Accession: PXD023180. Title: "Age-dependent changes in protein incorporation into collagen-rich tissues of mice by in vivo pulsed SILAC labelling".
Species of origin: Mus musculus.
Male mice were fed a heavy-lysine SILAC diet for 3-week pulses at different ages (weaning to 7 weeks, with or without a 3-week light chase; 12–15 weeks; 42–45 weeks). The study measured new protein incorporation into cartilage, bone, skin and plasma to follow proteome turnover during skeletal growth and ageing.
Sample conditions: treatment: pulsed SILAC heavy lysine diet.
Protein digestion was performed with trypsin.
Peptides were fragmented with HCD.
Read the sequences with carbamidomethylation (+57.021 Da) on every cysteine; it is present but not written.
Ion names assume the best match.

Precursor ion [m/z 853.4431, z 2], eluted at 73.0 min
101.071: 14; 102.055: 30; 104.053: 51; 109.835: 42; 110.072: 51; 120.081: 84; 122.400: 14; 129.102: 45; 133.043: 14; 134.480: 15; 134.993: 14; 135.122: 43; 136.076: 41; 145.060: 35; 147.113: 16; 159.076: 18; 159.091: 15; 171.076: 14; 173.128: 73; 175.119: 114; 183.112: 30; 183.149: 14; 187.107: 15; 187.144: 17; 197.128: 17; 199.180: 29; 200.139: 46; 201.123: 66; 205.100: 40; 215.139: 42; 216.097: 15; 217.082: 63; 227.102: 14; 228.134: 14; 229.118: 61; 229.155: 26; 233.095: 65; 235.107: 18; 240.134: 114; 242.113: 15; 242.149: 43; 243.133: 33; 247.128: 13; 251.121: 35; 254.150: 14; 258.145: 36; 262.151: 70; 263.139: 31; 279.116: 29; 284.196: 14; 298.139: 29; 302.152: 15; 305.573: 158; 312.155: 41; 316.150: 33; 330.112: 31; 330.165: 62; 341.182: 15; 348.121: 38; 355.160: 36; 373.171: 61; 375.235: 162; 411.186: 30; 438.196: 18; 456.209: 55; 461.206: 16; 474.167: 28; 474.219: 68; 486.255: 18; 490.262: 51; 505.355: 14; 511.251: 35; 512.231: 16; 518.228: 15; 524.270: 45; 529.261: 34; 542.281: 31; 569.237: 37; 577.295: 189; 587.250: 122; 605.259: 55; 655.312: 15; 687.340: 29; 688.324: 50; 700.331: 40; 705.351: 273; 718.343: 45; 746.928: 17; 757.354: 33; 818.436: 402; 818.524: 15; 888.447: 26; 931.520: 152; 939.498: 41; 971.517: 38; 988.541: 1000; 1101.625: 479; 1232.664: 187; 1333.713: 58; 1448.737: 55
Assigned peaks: y1 = 175.119 | y2 = 262.151 | y3 = 375.235 | y4 = 490.262 | y5 = 577.295 | y6 = 705.351 | y7 = 818.436 | y8 = 931.520 | y9 = 988.541 | y10 = 1101.625 | y11 = 1232.664 | y12 = 1333.713 | y13 = 1448.737 | b2 = 145.060 | b3 = 258.145 | b4 = 373.171 | b5 = 474.219 | b6 = 605.259 | b7 = 718.343 | b9 = 888.447 | y6-H2O = 687.340 | y6-NH3 = 688.324 | y9-NH3 = 971.517 | b3-H2O = 240.134 | b4-H2O = 355.160 | b5-H2O = 456.209 | b6-H2O = 587.250 | b7-H2O = 700.331 | b8-H2O = 757.354 | internal SL-CO = 173.128 | internal SL-H2O = 183.112 | internal SL = 201.123 | internal TM-CO = 205.100 | internal QS = 216.097 | internal DT = 217.082 | internal LD = 229.118 | internal TM = 233.095 | internal LQ = 242.149 | internal LGL = 284.196 | internal SLD-H2O = 298.139 | internal MLG = 302.152 | internal LDT-H2O = 312.155 | internal SLD = 316.150 | internal DTM-H2O = 330.112 | internal LDT = 330.165 | internal DTM = 348.121 | internal LDTM = 461.206 | immonium Q = 101.071 | immonium M = 104.053
Candidate: GSLDTMLGLLQSDLSR
Probability correct: 0.99
PTMs: none; Molecular formula: C71H124N20O26S; Bonds covered: 14 of 15; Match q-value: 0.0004; From protein: Transforming growth factor beta-1-induced transcript 1 protein (Tgfb1i1, Q62219); Observed mass: 1704.872 Da; Order taken from the database: G1-S2